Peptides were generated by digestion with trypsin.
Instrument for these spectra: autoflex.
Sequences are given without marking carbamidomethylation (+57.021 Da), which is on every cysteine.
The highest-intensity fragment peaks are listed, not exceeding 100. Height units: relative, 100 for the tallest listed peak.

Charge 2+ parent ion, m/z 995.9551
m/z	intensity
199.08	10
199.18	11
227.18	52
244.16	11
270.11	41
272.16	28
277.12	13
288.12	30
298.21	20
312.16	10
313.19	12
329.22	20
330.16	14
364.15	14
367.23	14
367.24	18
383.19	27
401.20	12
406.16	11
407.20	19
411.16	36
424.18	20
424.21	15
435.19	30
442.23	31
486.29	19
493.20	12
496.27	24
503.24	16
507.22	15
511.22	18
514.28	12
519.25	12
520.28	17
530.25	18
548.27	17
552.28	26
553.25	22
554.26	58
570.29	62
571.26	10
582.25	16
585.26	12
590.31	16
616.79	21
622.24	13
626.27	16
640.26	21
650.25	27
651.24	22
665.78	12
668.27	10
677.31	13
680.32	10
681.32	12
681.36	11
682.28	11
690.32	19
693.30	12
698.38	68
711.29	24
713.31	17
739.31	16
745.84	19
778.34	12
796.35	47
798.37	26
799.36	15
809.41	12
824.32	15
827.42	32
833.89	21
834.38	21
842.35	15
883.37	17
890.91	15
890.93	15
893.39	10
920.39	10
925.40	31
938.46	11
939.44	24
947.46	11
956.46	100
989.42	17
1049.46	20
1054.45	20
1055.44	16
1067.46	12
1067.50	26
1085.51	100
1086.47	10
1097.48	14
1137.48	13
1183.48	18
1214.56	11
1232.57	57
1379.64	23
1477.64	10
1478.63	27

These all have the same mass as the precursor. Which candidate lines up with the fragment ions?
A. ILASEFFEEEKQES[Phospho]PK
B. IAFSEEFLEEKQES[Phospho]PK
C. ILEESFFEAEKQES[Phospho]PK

Best fit: A
Match counts for b and y ions: 13 for A, 8 for B and 6 for C.

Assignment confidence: 99%
Ion assignments:
y9-H3PO4	1085.51
y8-H3PO4	956.46
y6-H3PO4	698.38
y5-H3PO4	570.29
y10-H3PO4	1232.57
b2	227.18
y6	796.35
y3	411.16
y7-H3PO4	827.42
y7	925.40
y4-H3PO4	442.23
int. ASEF	435.19
int. LAS	272.16
y5-H2O	650.25
y13-H3PO4^2	798.37
b5-H2O	496.27
y11-H3PO4	1379.64
y5-NH3	651.24
y10-H3PO4^2	616.79
y14-H3PO4^2	833.89
y8	1054.45
b3	298.21
y11-H3PO4^2	690.32
a5	486.29
y9	1183.48
y11^2	739.31
int. SEF	364.15
b4-H2O	367.23
int. EF	277.12
y10^2	665.78
y3-H3PO4	313.19
b5	514.28
int. LASE	401.20
y6-H2O	778.34
a2	199.18
y2	244.16
int. FEE	406.16
y5	668.27
y11	1477.64